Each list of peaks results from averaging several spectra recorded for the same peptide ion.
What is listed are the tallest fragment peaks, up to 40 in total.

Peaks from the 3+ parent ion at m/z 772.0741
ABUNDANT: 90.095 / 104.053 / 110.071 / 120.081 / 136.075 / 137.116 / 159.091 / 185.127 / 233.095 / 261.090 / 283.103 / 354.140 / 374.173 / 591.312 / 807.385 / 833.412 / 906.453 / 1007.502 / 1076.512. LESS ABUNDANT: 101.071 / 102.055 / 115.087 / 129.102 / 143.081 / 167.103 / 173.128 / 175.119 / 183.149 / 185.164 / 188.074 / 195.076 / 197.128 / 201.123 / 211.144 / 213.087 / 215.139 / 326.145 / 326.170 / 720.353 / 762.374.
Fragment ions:
807.385: y7
261.090: b2
120.081: imm(F)
185.127: y1
374.173: b3
233.095: a2
1007.502: y9
906.453: y8
591.312: y5
104.053: imm(M)
101.071: imm(Q)
102.055: imm(E)
720.353: y6
Shortlist: {"MELVLK[Label:13C(6)15N(2)]DAQSALTVSETTFGR[Label:13C(6)15N(4)]": 0.90}
Modifications: a heavy SILAC label on K6 and a heavy SILAC label on R21

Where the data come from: Sample species: Escherichia coli. Precursor fragmentation: HCD.